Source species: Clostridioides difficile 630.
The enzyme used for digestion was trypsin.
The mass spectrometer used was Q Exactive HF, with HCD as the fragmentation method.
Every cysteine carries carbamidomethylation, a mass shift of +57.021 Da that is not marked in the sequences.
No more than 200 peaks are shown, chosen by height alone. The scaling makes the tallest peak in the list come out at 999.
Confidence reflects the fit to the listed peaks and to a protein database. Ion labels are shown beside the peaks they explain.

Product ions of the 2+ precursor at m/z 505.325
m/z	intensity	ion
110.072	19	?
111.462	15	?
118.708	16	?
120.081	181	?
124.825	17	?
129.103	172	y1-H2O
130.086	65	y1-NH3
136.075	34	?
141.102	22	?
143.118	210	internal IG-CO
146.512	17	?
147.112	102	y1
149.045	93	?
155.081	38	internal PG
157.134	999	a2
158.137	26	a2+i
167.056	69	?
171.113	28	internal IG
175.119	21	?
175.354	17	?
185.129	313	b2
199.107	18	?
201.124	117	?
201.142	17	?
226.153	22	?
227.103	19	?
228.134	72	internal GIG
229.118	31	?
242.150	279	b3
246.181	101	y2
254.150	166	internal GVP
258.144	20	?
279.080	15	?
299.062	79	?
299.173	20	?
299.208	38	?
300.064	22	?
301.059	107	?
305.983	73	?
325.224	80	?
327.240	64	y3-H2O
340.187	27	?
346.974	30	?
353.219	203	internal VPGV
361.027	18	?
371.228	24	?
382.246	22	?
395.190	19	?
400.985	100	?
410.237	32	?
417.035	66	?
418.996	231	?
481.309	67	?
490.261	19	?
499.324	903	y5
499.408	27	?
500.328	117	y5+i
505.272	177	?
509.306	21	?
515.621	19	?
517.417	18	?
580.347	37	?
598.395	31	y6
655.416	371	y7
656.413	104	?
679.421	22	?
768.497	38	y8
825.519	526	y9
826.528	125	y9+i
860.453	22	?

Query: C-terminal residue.
Lysine [K].

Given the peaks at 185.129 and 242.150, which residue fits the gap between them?
gap=57.021; residue=glycine (G); residue mass=57.021

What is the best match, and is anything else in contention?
{"AIGIGVPGVVK": "99%"}

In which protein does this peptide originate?
Transcriptional regulator, repressor ROK family (CD630_15840, Q186E0), residues 143 to 153.